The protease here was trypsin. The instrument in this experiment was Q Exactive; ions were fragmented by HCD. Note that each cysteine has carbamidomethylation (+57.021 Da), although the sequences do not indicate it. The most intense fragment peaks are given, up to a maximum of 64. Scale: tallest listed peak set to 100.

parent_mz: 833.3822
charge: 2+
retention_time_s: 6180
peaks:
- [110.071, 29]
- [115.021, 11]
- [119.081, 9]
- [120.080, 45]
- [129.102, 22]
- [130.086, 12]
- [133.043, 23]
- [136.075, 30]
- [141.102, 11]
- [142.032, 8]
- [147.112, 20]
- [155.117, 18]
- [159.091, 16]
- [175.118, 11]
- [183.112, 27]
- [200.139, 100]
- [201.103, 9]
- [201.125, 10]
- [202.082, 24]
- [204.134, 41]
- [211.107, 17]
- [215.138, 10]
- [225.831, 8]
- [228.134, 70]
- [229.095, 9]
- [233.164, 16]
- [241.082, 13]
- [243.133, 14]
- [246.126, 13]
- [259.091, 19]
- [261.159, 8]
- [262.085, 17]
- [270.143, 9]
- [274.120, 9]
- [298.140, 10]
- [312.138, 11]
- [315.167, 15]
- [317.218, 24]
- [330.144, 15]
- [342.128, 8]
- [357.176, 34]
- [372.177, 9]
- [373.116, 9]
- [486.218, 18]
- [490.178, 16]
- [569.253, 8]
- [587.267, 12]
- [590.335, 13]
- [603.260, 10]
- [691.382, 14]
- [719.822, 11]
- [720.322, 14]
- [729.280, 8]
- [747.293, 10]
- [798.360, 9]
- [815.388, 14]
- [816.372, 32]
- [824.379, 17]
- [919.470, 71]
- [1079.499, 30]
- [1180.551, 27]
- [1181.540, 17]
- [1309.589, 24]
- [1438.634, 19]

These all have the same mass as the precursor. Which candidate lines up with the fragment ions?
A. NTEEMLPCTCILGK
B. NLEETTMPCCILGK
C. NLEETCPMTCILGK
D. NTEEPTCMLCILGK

C fits best. The b and y ions that match come to 5 for A, 13 for B, 16 for C and 4 for D.

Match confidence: 99%
Fragment ions:
- y1-H2O, 129.10
- y1-NH3, 130.09
- Imm-C(cam), 133.04
- y1, 147.11
- a2, 200.14
- y2, 204.13
- b2-NH3, 211.11
- LE-CO internal, 215.14
- b2, 228.13
- EE-H2O internal, 241.08
- LE internal, 243.13
- CI-CO internal, 246.13
- EE internal, 259.09
- TC internal, 262.09
- CI internal, 274.12
- y3, 317.22
- b3, 357.18
- LEE internal, 372.18
- b4, 486.22
- TCPM internal, 490.18
- b5-H2O, 569.25
- b5, 587.27
- y5, 590.34
- PMTCI internal, 603.26
- y6, 691.38
- y12 2+, 719.82
- y12 2+ M+1, 720.32
- b6-H2O, 729.28
- b6, 747.29
- precursor-H2O 2+, 824.38
- y8, 919.47
- y9, 1079.50
- y10, 1180.55
- y11, 1309.59
- y12, 1438.63